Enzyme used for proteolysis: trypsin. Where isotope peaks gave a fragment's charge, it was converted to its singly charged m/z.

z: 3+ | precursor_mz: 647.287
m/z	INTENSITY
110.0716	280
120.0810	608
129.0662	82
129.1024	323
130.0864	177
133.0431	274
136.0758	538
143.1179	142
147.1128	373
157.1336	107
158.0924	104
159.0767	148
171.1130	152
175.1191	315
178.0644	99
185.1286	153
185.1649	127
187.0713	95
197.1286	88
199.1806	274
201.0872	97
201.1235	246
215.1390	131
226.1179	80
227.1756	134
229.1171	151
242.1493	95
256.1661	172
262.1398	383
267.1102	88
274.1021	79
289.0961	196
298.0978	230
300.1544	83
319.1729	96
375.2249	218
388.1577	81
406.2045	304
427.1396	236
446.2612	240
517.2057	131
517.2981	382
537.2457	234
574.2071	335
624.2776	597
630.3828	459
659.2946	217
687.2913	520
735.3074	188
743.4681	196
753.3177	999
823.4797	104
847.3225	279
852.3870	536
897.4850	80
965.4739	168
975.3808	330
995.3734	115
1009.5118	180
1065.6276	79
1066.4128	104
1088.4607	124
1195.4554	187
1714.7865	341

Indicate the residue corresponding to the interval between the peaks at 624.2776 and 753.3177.
Observed 129.0401, residue mass 129.0426, matched to glutamate (E).

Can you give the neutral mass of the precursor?
In daltons, 1938.839, from (m/z − 1.00728) × 3.

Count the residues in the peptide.
Residue count: 16.

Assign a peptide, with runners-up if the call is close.
C[+57.0215]HEFIC[+57.0215]QLVESMSSGR, probability 0.99

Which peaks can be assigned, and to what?
110.0716: immonium H
120.0810: immonium F
133.0431: a1
158.0924: y1-NH3
175.1191: y1
201.1235: internal VE-CO
229.1171: internal VE
242.1493: internal QL
267.1102: internal HE
289.0961: internal C[+57.0215]Q
298.0978: b2
319.1729: y3
406.2045: y4
427.1396: b3
537.2457: y5
574.2071: b4
624.2776: y6
659.2946: a5
687.2913: b5
735.3074: y7-H2O
753.3177: y7
847.3225: b6
852.3870: y8
965.4739: y9
975.3808: b7
1088.4607: b8

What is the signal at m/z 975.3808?
m/z: 975.3808 | Ion: b7 | Description: the first 7 residues (CHEFICQ), charge 1+